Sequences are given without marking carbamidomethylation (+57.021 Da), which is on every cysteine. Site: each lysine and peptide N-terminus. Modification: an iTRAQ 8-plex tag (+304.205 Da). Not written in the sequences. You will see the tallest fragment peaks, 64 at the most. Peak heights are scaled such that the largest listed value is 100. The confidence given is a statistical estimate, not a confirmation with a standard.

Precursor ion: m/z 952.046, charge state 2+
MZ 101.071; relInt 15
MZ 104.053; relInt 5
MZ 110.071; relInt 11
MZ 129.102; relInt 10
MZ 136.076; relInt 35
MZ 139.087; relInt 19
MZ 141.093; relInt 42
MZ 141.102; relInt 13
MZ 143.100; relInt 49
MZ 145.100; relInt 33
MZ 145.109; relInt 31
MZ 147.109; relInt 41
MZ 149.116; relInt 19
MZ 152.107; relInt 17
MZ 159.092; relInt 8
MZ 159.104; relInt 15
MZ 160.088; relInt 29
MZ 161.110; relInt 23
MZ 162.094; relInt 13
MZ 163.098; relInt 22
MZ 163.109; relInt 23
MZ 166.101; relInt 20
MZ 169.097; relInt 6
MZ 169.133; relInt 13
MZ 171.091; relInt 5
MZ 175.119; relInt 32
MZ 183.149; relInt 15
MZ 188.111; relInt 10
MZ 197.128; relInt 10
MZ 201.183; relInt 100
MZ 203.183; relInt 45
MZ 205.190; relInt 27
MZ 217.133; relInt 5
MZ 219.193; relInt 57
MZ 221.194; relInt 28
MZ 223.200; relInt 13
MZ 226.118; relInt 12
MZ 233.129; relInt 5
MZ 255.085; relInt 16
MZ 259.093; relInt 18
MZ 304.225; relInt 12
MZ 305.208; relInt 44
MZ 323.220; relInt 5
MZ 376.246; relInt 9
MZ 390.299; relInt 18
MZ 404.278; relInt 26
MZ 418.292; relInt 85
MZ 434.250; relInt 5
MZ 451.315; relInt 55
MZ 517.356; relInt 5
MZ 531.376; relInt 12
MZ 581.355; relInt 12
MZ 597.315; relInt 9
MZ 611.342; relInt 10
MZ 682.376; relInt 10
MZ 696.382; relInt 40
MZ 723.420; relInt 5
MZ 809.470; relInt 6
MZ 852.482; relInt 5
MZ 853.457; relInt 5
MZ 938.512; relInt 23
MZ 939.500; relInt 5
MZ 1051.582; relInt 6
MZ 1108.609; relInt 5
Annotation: 451.32 [y1 +K], 611.34 [y2 +C], 682.38 [y3 +A], 852.48 [y5 +GI], 418.29 [b1 +L], 581.36 [b2 +Y], 696.38 [b3 +D], 809.47 [b4 +L], 938.51 [b5 +E], 1051.58 [b6 +L], 1108.61 [b7 +G], 390.30 [a1], 136.08 [immonium Y], 305.21 [tag ion]
Peptide call: LYDLELGIACK (near certain)
Elemental formula: C72[13C]14H143N19[15N]2O24S
Theoretical neutral mass: 1902.0746 Da
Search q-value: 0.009
Source protein: Thiamine-phosphate synthase (thiE, B0JSC4)
Species: Microcystis aeruginosa
Stretches of unproven order: none

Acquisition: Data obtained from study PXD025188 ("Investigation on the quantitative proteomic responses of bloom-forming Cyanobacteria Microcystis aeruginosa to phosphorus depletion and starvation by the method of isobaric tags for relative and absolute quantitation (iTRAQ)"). Sample from Microcystis aeruginosa. Sample conditions: strain: FACHB-905; material: cells; medium: BG-11 with varied phosphorus; time: 7 days; mixed conditions: phosphorus 5.4 mg/L (2 replicates), 0.054 mg/L (3 replicates), 0 mg/L (3 replicates); fraction: SCX fraction 6. Cleaved with trypsin. MS/MS on Q Exactive HF, fragmentation by HCD.